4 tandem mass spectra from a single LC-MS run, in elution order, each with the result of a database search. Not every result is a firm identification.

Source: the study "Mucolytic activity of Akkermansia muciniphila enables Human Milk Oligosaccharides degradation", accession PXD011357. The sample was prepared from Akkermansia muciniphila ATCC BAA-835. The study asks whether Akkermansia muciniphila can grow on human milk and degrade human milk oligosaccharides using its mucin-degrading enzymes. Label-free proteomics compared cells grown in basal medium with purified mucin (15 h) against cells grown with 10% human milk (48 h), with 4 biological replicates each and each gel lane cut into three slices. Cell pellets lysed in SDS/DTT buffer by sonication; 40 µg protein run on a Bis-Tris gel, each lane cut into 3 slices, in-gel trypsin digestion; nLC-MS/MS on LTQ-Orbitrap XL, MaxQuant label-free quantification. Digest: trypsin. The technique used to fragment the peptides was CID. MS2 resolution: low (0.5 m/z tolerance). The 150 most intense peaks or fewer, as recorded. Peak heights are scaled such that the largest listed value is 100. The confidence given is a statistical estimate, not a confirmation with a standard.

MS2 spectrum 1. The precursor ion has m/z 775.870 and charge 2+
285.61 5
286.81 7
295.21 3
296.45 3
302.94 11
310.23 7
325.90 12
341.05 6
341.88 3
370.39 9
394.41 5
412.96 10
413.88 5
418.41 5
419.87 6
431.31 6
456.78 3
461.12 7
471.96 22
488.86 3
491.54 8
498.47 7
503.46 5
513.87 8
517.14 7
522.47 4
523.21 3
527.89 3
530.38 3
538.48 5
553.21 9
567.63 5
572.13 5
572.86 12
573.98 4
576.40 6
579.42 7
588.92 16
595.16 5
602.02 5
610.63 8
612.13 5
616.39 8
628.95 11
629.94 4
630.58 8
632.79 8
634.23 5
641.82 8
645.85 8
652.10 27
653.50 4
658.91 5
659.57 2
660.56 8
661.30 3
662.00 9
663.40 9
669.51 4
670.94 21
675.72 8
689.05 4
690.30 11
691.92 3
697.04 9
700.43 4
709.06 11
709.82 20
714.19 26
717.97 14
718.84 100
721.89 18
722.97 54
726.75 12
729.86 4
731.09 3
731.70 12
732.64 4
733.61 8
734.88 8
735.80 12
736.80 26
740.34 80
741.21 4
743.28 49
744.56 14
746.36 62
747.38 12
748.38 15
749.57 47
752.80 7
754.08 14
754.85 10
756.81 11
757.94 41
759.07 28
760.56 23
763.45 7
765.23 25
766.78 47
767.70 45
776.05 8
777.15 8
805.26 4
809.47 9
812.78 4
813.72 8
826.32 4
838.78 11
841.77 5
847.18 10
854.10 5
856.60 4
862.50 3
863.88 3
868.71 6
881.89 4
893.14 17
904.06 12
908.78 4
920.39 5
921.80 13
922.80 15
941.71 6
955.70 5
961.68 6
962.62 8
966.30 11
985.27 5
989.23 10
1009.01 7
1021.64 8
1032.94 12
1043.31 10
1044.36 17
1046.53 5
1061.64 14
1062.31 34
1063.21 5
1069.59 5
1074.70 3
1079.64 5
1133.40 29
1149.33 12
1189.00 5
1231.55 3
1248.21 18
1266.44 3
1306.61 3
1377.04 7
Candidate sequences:
1. DNGMATSKSEQVQR (prob. 0.80)
2. none of these (prob. 0.20)
Explained peaks: 718.84 is y(13)^2+, 746.36 is y(6), 766.78 is parent-H2O^2+, 1062.31 is y(9), 1133.40 is y(10), 471.96 is b(5)-NH3, 1248.21 is b(12), 1044.36 is y(9)-H2O, 747.38 is y(6) M+1, 1149.33 is b(11), 302.94 is y(2), 286.81 is b(3), 1063.21 is y(9) M+1, 572.13 is b(6)-H2O, 805.26 is b(8), 488.86 is b(5)

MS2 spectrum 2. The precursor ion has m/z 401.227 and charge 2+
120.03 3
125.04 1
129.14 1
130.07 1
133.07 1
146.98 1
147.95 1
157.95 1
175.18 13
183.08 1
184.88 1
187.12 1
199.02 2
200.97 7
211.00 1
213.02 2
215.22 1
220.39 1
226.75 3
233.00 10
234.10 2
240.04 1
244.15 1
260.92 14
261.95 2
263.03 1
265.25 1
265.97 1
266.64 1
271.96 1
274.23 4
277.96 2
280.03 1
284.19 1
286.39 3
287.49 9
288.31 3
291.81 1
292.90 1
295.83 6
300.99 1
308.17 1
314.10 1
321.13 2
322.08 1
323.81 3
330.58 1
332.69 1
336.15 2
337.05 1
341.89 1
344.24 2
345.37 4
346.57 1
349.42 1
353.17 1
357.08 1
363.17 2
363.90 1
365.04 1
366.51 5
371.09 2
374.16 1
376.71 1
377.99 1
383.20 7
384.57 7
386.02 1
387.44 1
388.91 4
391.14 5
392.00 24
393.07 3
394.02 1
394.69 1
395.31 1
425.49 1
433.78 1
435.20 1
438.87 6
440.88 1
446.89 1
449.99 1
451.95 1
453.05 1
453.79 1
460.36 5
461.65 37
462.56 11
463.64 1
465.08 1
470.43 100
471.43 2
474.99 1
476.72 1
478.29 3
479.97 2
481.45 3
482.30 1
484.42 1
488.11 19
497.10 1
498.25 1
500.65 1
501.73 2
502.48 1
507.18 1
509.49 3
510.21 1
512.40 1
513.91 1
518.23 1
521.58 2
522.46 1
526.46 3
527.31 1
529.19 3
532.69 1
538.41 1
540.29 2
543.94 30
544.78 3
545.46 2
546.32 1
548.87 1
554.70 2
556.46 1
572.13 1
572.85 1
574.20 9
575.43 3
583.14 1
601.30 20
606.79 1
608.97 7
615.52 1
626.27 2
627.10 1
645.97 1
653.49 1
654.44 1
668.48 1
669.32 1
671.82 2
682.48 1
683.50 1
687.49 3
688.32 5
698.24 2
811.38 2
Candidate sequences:
1. LLDGVER (prob. 0.35)
2. none of these (prob. 0.65)
Explained peaks: 392.00 is parent-H2O^2+, 175.18 is y(1), 460.36 is y(4), 688.32 is y(6)

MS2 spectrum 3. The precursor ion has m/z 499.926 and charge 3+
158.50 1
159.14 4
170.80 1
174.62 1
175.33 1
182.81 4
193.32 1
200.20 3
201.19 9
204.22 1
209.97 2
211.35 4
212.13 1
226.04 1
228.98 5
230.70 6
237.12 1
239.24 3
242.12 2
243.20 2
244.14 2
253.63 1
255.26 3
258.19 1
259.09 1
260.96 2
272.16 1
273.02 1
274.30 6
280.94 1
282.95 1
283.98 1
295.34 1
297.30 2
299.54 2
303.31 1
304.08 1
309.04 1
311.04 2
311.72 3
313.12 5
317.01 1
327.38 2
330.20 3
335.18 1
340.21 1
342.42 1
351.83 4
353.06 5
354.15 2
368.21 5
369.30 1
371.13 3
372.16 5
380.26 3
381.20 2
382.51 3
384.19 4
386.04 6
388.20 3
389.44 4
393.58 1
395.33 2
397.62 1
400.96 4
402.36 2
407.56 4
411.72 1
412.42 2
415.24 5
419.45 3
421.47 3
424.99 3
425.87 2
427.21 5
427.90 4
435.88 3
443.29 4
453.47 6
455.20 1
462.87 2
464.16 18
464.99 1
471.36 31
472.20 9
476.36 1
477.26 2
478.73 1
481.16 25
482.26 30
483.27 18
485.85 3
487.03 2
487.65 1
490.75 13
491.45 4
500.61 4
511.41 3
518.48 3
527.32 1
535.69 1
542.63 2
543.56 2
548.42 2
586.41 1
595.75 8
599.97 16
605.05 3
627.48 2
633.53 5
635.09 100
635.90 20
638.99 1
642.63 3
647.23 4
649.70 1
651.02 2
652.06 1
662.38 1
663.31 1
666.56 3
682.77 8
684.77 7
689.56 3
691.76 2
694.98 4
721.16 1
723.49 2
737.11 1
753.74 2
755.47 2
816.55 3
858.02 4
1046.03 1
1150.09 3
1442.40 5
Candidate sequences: unassigned

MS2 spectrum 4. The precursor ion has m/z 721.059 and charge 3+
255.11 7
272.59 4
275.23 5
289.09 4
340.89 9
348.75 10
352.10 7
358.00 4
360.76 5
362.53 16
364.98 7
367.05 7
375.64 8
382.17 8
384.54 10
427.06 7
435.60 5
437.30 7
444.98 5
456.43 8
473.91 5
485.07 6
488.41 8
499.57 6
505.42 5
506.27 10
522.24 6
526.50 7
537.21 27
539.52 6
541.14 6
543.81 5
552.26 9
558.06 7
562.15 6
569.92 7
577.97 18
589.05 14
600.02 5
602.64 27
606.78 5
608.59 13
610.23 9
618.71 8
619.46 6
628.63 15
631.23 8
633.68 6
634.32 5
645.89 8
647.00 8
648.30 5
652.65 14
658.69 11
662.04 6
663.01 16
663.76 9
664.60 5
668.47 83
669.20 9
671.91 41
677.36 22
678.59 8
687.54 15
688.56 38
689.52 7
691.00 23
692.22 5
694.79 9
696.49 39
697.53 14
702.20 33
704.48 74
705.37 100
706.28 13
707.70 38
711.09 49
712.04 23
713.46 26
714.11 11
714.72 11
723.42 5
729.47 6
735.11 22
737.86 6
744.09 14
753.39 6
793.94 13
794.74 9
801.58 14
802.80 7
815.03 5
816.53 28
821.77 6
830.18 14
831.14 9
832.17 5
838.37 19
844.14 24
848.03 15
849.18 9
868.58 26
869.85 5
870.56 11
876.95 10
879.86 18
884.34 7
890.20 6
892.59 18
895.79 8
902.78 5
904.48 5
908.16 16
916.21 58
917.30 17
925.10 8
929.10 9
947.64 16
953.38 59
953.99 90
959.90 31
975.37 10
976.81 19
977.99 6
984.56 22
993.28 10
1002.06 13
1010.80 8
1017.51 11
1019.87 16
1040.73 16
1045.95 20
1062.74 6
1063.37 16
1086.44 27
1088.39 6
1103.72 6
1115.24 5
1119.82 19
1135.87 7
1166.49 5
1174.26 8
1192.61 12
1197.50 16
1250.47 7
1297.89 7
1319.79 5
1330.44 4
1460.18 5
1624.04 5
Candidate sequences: none found